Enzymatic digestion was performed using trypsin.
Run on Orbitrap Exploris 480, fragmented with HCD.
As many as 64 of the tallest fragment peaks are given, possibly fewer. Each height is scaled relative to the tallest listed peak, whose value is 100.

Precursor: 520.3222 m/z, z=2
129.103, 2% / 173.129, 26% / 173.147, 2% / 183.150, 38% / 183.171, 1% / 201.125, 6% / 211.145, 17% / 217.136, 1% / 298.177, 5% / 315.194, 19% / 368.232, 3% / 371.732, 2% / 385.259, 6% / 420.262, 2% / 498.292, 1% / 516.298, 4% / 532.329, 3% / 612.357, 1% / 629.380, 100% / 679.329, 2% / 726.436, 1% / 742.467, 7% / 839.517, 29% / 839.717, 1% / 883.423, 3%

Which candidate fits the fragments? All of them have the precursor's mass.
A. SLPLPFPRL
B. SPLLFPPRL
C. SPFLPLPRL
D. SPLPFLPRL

Option A, SLPLPFPRL. The b and y ion matches total 10 for A, 6 for B, 1 for C and 4 for D.

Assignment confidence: 99%
Peak annotations:
mz,ion
629.38,y5
183.15,internal LP-CO
839.52,y7
173.13,a2
315.19,y5 2+
211.15,internal LP
742.47,y6
385.26,y3
201.13,b2
298.18,b3
368.23,y3-NH3
532.33,y4
371.73,y6 2+
420.26,y7 2+
612.36,y5-NH3